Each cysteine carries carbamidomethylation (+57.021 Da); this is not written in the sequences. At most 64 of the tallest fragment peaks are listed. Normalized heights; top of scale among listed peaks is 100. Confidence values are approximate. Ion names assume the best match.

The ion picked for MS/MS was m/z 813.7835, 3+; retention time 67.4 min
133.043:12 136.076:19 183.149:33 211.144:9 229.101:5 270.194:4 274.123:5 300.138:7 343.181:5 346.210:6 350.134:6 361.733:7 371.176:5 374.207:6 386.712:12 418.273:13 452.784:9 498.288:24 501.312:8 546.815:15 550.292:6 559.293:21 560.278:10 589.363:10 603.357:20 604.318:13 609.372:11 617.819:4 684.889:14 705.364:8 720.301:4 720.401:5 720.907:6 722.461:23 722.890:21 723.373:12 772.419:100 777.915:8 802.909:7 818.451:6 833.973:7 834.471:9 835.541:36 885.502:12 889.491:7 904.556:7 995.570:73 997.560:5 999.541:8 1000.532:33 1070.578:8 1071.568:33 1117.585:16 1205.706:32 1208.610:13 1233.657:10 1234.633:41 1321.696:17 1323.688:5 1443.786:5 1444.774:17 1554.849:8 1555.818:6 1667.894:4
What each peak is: 346.210 [y3], 772.419 [y7], 386.712 [y7++], 885.502 [y8], 1000.532 [y9], 1071.568 [y10], 1234.633 [y11], 617.819 [y11++], 1444.774 [y13], 722.890 [y13++], 802.909 [y14++], 270.194 [b2], 609.372 [b5], 722.461 [b6], 361.733 [b6++], 835.541 [b7], 418.273 [b7++], 995.570 [b8], 498.288 [b8++], 546.815 [b9++], 1205.706 [b10], 603.357 [b10++], 684.889 [b11++], 720.401 [b12++], 1554.849 [b13], 777.915 [b13++], 834.471 [b14++], 183.149 [internal IP-CO], 211.144 [internal IP], 274.123 [internal LC], 350.134 [internal YAN(deam)], 371.176 [internal LCP], 374.207 [internal PIY], 133.043 [imm. C(cam)], 136.076 [imm. Y], 720.907 [b12++ M+1]
Leading candidate: RIPEIILCPIYAN(deam)LPSELQAK
Match confidence: very high
Other possibilities: none
Theoretical neutral mass: 2438.3243 Da; Error: +1.8 ppm; Matched intensity: 74%; Backbone bonds with an ion: 12 of 20; Stretches of unproven order: R1-I2, P3-I5, P15-L18, Q19-K21

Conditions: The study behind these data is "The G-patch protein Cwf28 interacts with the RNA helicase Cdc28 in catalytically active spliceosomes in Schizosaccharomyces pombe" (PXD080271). The sample is from Schizosaccharomyces pombe. Sample details: strain: h- cwf28-TAP::KanMX4; genotype: Cwf28 C-terminally TAP-tagged; material: tandem affinity purification eluate from cells; treatment: bait: Cwf28-TAP; medium: YE + 5S, 32 °C; extract: tandem affinity purification, tryptic digest. The peptides result from digestion with trypsin. Tandem mass spectra were obtained on LTQ Orbitrap Elite by means of HCD fragmentation.